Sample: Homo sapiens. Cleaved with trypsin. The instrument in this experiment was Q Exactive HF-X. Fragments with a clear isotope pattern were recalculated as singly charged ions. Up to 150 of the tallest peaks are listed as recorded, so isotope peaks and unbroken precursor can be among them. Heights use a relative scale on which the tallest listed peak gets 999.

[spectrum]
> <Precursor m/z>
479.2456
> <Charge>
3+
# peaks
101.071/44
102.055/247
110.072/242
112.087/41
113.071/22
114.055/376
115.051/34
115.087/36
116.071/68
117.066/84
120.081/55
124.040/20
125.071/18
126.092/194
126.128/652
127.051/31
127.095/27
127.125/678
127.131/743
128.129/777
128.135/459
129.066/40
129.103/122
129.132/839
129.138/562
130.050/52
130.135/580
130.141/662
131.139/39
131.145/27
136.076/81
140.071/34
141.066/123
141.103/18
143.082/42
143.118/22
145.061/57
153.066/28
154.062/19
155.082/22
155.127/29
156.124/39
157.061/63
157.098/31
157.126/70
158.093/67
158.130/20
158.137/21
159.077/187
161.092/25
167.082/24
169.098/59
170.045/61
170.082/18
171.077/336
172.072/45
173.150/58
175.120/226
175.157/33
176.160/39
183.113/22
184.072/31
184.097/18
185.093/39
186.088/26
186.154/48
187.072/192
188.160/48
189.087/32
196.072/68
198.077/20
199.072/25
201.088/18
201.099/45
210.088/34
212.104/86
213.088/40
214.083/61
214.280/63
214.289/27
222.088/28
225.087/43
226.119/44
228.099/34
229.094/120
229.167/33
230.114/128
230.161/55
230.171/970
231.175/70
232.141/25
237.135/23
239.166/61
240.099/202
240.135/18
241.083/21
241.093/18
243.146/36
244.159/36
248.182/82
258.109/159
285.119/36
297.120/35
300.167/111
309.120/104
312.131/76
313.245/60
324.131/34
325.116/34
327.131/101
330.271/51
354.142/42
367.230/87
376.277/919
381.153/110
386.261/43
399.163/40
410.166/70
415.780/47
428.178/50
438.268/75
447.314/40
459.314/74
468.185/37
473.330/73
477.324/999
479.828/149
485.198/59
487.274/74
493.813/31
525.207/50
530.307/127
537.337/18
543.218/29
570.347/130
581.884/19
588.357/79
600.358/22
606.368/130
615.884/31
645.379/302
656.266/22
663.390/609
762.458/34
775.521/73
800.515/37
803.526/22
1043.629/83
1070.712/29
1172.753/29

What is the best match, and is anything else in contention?
(+42.01)-AGSSTGGGGVGETK(+229.16)
Assignment confidence: confident
Lower-ranked matches: nothing close

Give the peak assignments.
- 376.277: y1
- 477.324: y2
- 239.166: y2++
- 606.368: y3
- 663.390: y4
- 762.458: y5
- 114.055: b1
- 171.077: b2
- 258.109: b3
- 459.314: y2-H2O
- 230.161: y2-H2O++
- 588.357: y3-H2O
- 645.379: y4-H2O
- 153.066: b2-H2O
- 240.099: b3-H2O
- 327.131: b4-H2O
- 428.178: b5-H2O
- 485.198: b6-H2O
- 656.266: b9-H2O
- 143.082: a2
- 230.114: a3
- 115.051: int GG
- 117.066: int GS-CO
- 127.051: int GS-H2O
- 129.103: int GV-CO
- 141.066: int TG-H2O
- 145.061: int GS
- 157.098: int GV
- 159.077: int TG
- 161.092: int ST-CO
- 172.072: int GGG
- 187.072: int GE
- 189.087: int ST
- 229.094: int GGGG
- 102.055: imm. E
- 230.171: intact tag
- 126.128: reporter ion
- 127.125: reporter ion
- 127.131: reporter ion
- 128.129: reporter ion
- 128.135: reporter ion
- 129.132: reporter ion
- 129.138: reporter ion
- 130.135: reporter ion
- 130.141: reporter ion
- 131.139: reporter ion
- 131.145: reporter ion
- 231.175: intact tag M+1

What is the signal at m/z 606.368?
The peak at m/z 606.368 comes from y3, that is, the last 3 residues (ETK), charge 1+.